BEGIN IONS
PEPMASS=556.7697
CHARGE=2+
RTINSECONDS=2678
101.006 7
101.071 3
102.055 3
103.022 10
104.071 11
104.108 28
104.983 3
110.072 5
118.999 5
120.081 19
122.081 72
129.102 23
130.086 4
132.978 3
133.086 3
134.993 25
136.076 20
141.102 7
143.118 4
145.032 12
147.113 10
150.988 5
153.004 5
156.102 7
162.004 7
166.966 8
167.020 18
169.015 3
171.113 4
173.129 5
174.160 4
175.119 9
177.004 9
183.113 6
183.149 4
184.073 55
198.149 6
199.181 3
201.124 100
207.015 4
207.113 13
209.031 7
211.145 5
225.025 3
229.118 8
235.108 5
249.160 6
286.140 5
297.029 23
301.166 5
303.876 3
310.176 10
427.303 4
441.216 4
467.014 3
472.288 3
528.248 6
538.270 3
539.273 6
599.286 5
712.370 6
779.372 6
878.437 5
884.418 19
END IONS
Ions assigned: 147.11 is y1 +K, 310.18 is y2 +Y, 441.22 is y3 +M, 528.25 is y4 +S, 599.29 is y5 +A, 712.37 is y6 +L, 884.42 is y8 +GD, 229.12 is b2 +DI, 286.14 is b3 +G, 129.10 is y1-H2O, 130.09 is y1-NH3, 201.12 is a2, 136.08 is imm. Y
Top candidate: DIGDLASMYK
Estimated confidence: near certain, 99%
Calculated monoisotopic mass: 1111.5220 Da
Precursor error: +2.6 ppm
Backbone bonds with an ion: 8 of 9
Measured neutral mass: 1111.525 Da

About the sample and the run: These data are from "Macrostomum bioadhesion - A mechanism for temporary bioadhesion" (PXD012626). Sample: Macrostomum lignano. Conditions of this sample: strain: DV1. Peptides were produced with trypsin as the protease. MS2 spectra: HCD, acquired on Q Exactive.